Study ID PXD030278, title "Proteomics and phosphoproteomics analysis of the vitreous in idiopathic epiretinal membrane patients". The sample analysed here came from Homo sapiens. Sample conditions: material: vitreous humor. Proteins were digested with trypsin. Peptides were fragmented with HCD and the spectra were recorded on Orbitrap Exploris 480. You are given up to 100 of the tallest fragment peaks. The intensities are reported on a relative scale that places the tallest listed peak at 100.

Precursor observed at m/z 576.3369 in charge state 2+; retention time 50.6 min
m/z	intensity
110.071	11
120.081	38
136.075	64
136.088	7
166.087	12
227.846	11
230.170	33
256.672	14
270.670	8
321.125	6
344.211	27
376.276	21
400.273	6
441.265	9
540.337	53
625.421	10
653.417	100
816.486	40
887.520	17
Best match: (tmt)-NPVIYAVF - 0.99
Molecular formula: C54[13C]4H87N10[15N]O13 | Matched intensity: 83% | Bonds covered: 7 of 7 | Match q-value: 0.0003 | Observed mass: 1150.659 Da | Order taken from the database: none
Matched peaks: 120.081 immonium F, 136.075 immonium Y, 166.087 y1, 230.170 intact tag, 344.211 b1, 441.265 b2, 540.337 b3, 625.421 a4, 653.417 b4, 816.486 b5, 887.520 b6